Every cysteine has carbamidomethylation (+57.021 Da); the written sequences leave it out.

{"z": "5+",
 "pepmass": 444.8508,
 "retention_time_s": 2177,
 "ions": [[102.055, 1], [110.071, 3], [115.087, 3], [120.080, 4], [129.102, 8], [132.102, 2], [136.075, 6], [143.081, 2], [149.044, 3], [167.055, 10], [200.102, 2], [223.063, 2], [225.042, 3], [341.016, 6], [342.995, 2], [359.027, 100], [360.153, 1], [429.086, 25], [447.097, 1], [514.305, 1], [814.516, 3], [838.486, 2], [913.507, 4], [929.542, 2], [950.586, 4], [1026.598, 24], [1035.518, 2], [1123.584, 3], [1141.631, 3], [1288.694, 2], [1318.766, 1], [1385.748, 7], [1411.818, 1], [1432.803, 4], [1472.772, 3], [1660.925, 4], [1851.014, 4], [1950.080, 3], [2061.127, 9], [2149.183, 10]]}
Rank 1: AAQVHLKSPFDPDNKRVKGI (99%)
Mods: none
Calculated monoisotopic mass: 2219.2175 Da
Precursor error: +0.1 ppm
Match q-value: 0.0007
Protein match: Sarcosine dehydrogenase, mitochondrial (Sardh, Q99LB7)
Taxon: Mus musculus
Residues the ladder does not order: H5-K7, N14-G19
Fragment matches: 1026.60: y9, 2149.18: y19, 2061.13: y18-NH3, 1385.75: y12, 120.08: imm. F, 1851.01: y16, 115.09: a2, 1950.08: y17, 814.52: y7, 110.07: imm. H, 1141.63: y10, 1472.77: y13, 929.54: y8, 143.08: b2, 1288.69: y11, 132.10: y1, 360.15: internal-PFD

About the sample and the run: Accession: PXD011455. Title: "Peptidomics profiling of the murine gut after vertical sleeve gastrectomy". Sample origin: Mus musculus. Conditions of this sample: extract: 80% acetonitrile supernatant, HLB solid phase extraction, reduced and alkylated peptides. Sample preparation did not include digestion with a protease. Mass spectrometer: Q Exactive.